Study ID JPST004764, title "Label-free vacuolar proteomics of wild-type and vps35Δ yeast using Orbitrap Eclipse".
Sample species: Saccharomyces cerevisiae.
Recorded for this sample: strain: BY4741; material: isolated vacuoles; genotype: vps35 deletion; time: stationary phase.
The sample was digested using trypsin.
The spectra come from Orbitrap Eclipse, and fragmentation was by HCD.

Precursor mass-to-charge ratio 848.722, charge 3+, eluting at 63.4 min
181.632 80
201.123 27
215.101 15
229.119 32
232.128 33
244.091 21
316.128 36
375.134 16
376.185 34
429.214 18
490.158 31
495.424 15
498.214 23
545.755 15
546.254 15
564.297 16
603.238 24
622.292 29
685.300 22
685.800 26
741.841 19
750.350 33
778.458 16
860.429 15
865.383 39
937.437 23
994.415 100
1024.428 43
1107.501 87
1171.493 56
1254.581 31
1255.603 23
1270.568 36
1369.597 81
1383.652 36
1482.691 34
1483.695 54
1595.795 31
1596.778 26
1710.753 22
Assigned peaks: 201.123 (int VE-CO) | 215.101 (y2-NH3) | 229.119 (int VE) | 232.128 (y2) | 244.091 (int QD) | 375.134 (int DQM) | 376.185 (int LFD) | 490.158 (int DQMD) | 622.292 (b5) | 685.300 (b11++) | 685.800 (b11++ isotope) | 741.841 (b12++) | 750.350 (b6) | 865.383 (b7) | 994.415 (b8) | 1107.501 (b9) | 1254.581 (b10) | 1369.597 (b11) | 1482.691 (b12) | 1483.695 (b12 isotope)
Putative peptide: HVEQQQDELFDLLDQMDVEVN, probability 99%
Mods: none
Measured neutral mass: 2543.144 Da
Specificity: one end was not made by the enzyme